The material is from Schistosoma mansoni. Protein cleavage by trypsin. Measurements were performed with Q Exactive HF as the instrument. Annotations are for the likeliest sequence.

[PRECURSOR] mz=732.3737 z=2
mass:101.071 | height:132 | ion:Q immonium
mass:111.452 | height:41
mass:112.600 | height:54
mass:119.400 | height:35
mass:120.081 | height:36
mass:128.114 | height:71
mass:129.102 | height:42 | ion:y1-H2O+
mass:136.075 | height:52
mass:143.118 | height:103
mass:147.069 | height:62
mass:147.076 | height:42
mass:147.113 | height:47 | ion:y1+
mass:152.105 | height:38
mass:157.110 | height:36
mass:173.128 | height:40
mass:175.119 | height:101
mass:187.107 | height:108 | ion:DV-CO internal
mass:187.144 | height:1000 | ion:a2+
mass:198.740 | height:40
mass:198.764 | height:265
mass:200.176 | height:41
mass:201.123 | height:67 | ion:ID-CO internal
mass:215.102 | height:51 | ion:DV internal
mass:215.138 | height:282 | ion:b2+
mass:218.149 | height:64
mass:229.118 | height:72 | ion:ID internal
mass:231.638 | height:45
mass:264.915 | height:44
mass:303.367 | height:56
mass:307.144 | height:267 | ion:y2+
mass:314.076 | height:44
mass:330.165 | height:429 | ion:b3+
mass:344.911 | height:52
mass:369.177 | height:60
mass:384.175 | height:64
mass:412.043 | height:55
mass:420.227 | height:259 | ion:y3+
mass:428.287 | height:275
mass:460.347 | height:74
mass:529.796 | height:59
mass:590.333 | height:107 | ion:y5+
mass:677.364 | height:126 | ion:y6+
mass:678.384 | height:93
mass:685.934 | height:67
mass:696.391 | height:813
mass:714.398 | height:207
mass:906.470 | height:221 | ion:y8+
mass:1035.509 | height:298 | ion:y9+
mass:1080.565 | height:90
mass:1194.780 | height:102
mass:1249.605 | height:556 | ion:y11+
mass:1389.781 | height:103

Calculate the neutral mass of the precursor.
Neutral mass: 1462.733 Da; formula: (m/z − 1.00728) × 2.

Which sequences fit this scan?
TIDVETQSGIIC[Carbamidomethyl]K
Reliability: confident, 99%
Next best: n/a

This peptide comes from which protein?
Protein CASC3 (A0A5K4F2I5), residues 761 to 773.

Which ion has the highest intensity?
The peak at m/z 187.144 belongs to a2+, i.e. the first 2 residues (TI), charge 1+, minus CO.

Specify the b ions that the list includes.
b2 and b3.

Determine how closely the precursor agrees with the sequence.
The calculated m/z is 732.3741, so the error is -0.6 ppm.